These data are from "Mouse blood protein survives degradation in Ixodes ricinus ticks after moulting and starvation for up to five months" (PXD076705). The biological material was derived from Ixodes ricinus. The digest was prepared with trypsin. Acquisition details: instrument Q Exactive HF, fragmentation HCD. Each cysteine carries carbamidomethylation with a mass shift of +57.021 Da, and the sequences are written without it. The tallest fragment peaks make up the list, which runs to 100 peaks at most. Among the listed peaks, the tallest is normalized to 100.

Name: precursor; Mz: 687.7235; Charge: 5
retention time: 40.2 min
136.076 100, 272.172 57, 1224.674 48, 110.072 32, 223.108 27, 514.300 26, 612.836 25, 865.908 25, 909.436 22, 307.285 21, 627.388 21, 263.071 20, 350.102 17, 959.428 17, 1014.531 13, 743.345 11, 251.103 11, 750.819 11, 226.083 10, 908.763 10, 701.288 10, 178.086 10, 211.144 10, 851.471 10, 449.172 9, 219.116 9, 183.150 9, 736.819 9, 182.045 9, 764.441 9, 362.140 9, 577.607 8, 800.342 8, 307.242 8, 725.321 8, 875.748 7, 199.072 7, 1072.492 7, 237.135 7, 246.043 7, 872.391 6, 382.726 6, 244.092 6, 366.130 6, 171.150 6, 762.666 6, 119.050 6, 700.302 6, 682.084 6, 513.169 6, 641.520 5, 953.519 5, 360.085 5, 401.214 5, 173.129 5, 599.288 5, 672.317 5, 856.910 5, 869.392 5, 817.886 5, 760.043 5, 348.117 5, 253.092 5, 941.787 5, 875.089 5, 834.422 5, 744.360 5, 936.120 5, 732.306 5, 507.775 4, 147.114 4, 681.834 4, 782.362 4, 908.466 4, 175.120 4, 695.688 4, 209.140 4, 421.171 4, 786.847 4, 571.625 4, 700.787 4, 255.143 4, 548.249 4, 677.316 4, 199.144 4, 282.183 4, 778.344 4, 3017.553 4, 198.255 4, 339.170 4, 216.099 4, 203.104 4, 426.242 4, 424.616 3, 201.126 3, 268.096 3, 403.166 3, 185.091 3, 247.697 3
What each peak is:
175.120,y1
272.172,y2
401.214,y3
514.300,y4
627.388,y5
764.441,y6
382.726,y6^2+
851.471,y7
426.242,y7^2+
1014.531,y8
507.775,y8^2+
1224.674,y10
612.836,y10^2+
571.625,y14^3+
760.043,y19^3+
875.089,y22^3+
908.763,y23^3+
941.787,y24^3+
251.103,b2
366.130,b3
513.169,b4
255.143,y2-17
348.117,b3-18
223.108,a2
171.150,internal VV-28
183.150,internal PI-28
185.091,internal TT-18
199.144,internal VV
203.104,internal TT
209.140,internal HV-28
211.144,internal PI
237.135,internal HV
253.092,internal HD
263.071,internal DM(+15.99)
350.102,internal SDM(+15.99)
362.140,internal DM(+15.99)V
449.172,internal SDM(+15.99)V
110.072,Imm-H
136.076,Imm-Y
Candidate: YSDM(+15.99)VVTTEDGHSFHHDHVPIYSHLLEPR
Match confidence: 0.95
Also possible: none found
Modifications: oxidation on M4; Monoisotopic mass: 3433.5786 Da; Error: +0.7 ppm; Explained intensity: 58%; Bond coverage: 17 of 28; Residues the ladder does not order: Y1-S2, T8-D10, G11-H15, H16-V19, P20-I21